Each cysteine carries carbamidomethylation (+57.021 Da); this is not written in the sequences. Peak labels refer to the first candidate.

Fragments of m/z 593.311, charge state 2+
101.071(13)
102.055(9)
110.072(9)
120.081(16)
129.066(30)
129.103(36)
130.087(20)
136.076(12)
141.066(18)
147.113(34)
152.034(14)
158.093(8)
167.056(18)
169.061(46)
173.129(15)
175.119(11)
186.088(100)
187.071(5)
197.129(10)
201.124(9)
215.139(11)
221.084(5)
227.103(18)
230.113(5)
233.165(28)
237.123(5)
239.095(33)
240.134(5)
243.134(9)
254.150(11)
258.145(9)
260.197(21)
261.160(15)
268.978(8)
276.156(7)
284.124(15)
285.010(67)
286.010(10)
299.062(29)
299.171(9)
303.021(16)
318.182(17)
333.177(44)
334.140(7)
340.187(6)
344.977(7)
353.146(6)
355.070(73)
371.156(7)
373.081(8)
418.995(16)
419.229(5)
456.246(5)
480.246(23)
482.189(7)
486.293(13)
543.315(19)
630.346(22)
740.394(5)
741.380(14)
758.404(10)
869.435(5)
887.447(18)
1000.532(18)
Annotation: 101.071 Imm-Q; 102.055 Imm-E; 129.103 y1-H2O; 130.087 y1-NH3; 147.113 y1; 158.093 a2; 169.061 b2-NH3; 186.088 b2; 260.197 y2; 284.124 internal-GPE; 299.171 b3; 340.187 internal-PEL; 371.156 internal-SGPE; 486.293 y4; 543.315 y5; 630.346 y6; 740.394 y7-H2O; 741.380 y7-NH3; 758.404 y7; 869.435 y8-H2O; 887.447 y8; 1000.532 y9
Ranked matches:
1) GQLEQSGPELK: 99%
Mods: none
Intensity explained: 40%
Backbone bonds with an ion: 8 of 10
Source protein: Ig-like domain-containing protein (A0A3Q2HIK4)
Measured neutral mass: 1184.607 Da
Peptide ends: one end was not made by the enzyme

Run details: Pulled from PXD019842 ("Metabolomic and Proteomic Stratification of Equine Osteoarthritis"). The sample was taken from Equus caballus. Sample conditions: material: synovial fluid; extract: native (no depletion). The enzyme used for digestion was trypsin. The instrument was Q Exactive.